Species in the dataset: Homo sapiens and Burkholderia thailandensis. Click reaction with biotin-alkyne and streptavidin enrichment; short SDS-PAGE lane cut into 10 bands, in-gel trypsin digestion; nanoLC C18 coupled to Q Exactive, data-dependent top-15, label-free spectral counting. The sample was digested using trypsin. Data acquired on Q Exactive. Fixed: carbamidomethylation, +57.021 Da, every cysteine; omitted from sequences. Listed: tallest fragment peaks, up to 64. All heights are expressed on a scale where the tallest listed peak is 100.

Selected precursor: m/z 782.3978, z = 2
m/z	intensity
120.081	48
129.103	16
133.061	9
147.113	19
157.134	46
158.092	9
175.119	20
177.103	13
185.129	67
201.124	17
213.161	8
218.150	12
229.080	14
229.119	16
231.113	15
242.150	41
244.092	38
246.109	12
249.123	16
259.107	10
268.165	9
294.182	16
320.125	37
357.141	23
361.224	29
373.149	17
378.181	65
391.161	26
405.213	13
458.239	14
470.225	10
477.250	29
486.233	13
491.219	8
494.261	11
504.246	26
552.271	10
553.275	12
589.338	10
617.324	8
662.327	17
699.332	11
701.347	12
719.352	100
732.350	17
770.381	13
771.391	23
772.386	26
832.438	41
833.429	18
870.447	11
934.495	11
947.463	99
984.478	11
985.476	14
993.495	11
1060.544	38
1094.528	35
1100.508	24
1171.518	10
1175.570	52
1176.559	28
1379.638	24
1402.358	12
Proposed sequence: LAGFDIDIGNAVCAK
Estimated confidence: 99%
Other contenders: none close
Modified residues: only the fixed ones; Formula: C68H110N18O22S; Monoisotopic mass: 1562.7763 Da; Cleavages seen: 12 of 14; Organism: Burkholderia thailandensis; Order not shown by the fragments: L1-A2, N10-A11
Peak labels:
F immonium	120.081
y1-H2O	129.103
y1	147.113
a2	157.134
b2	185.129
y2-NH3	201.124
y2	218.150
int(DI)	229.119
b3	242.150
int(GFD)	320.125
y3	378.181
int(AGFD)	391.161
y4	477.250
b5-H2O	486.233
b5	504.246
a6	589.338
b6	617.324
y6	662.327
y7	719.352
b7	732.350
y8	832.438
y9	947.463
y10	1060.544
y11	1175.570